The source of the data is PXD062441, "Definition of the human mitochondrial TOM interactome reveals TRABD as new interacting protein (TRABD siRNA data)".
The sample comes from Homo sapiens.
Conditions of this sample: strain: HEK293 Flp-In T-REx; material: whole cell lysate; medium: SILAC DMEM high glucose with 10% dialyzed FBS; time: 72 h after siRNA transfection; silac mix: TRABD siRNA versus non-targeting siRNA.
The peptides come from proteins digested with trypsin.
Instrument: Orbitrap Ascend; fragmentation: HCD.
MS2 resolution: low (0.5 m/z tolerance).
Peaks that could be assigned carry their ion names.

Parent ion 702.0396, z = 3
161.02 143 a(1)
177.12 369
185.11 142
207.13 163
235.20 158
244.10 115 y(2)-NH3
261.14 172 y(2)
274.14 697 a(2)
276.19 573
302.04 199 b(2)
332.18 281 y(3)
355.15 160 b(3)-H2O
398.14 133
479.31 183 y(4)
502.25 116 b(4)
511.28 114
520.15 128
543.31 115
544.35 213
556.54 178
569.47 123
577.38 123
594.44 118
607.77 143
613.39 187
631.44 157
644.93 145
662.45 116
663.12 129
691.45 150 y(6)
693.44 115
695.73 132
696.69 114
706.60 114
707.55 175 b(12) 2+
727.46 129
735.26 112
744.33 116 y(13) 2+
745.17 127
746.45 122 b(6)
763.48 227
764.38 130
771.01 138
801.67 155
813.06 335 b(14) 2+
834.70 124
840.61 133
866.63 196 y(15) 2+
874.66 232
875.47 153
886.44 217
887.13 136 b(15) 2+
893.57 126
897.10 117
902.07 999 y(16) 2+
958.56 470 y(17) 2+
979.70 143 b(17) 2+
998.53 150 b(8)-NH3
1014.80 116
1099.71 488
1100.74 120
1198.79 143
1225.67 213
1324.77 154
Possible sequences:
- (+57.02)-MLAEDELRDAVLLVFANK (likely)
- M(+57.02)LAEDELRDAVLLVFANK (long shot)
Observed mass: 2103.097 Da